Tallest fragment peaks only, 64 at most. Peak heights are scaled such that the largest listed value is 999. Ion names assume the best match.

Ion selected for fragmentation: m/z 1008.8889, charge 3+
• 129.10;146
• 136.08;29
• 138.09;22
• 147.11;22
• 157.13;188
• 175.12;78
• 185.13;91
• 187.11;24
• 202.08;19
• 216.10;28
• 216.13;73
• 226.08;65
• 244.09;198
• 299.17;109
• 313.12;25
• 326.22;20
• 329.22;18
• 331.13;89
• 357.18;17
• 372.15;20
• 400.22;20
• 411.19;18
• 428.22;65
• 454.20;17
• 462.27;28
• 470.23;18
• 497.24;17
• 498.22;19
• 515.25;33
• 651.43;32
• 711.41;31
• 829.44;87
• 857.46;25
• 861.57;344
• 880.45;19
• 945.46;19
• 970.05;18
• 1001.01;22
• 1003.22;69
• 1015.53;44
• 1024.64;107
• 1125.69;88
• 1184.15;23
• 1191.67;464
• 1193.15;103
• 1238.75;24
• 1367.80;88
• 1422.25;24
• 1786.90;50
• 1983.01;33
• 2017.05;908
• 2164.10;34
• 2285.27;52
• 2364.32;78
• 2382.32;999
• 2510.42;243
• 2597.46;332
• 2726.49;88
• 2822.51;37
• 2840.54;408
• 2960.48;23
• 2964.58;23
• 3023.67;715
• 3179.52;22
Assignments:
136.08: Y immonium
157.13: a(2)
175.12: y(1)
185.13: b(2)
216.10: int(NE-CO)
216.13: int(SK)
226.08: int(NE-H2O)
244.09: int(NE)
299.17: b(3)
313.12: int(NES-H2O)
326.22: y(5) 2+
331.13: int(NES)
357.18: int(INE)
400.22: a(4)
411.19: b(4)-NH3
428.22: b(4)
497.24: b(5)-H2O
498.22: b(5)-NH3
515.25: b(5)
651.43: y(5)
829.44: b(15) 2+
861.57: y(7)
1001.01: b(18) 2+
1003.22: precursor-NH3 3+
1024.64: y(8)
1125.69: y(9)
1191.67: y(20) 2+
1238.75: y(10)
1367.80: y(11)
1786.90: b(16)
1983.01: b(18)-H2O
2164.10: b(19)
2285.27: y(19)
2364.32: y(20)-H2O
2382.32: y(20)
2510.42: y(21)
2597.46: y(22)
2726.49: y(23)
2822.51: y(24)-H2O
2840.54: y(24)
Putative peptide: AINESKPSFIRVEADELTYPLHIIIR, secure, 99%
Modifications: none; Molecular formula: C138H222N36O40; Monoisotopic mass: 3023.6444 Da; Share of listed intensity explained: 68%; Bonds covered: 13 of 25; Source protein: Carboxypeptidase 1 (ypwA, P50848); Position in protein: 338-363; Species: Bacillus subtilis

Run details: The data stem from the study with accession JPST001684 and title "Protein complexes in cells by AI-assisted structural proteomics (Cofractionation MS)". The origin of the sample is Bacillus subtilis subsp. subtilis str. 168. The sample: strain: 168. Digestion enzyme: trypsin. What were the spectra measured on? Q Exactive.